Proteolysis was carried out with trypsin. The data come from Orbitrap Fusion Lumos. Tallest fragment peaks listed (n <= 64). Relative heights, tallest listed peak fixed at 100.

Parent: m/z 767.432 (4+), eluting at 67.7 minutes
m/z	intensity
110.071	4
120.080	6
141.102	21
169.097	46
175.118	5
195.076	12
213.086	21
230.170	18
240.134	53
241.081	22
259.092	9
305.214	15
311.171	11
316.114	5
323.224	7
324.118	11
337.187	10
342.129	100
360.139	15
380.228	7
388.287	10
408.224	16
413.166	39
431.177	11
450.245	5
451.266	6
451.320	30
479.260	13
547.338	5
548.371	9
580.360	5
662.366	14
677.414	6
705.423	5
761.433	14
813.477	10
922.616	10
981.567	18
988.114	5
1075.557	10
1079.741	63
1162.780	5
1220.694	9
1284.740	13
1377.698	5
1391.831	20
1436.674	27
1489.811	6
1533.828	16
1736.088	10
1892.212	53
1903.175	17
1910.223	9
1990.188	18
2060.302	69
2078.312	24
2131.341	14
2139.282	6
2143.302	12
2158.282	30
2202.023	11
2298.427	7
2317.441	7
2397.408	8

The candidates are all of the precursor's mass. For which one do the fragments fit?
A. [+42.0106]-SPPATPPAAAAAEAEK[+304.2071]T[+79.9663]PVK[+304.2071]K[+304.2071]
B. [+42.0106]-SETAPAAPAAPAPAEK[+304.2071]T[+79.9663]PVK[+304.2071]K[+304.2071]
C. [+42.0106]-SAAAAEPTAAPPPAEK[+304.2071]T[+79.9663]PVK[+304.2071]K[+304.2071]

Chosen: B ([+42.0106]-SETAPAAPAAPAPAEK[+304.2071]T[+79.9663]PVK[+304.2071]K[+304.2071]). Per candidate, the matched b and y ions number 2 for A, 8 for B and 3 for C.

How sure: 0.99
Annotated peaks: 342.129 (b3-H2O), 2060.302 (y11-H3PO4), 1079.741 (y4), 1892.212 (y9-H3PO4), 240.134 (internal APA), 169.097 (internal AP), 413.166 (b4-H2O), 2158.282 (y11), 451.320 (y1), 241.081 (b2-H2O), 141.102 (internal AP-CO), 1990.188 (y9), 408.224 (internal PAAPA), 360.139 (b3), 305.214 (whole tag), 2131.341 (y12-H3PO4), 479.260 (internal PAAPAA), 431.177 (b4), 311.171 (internal APAA), 337.187 (internal PAAP), 259.092 (b2), 2397.408 (y14), 1162.780 (y5-H3PO4)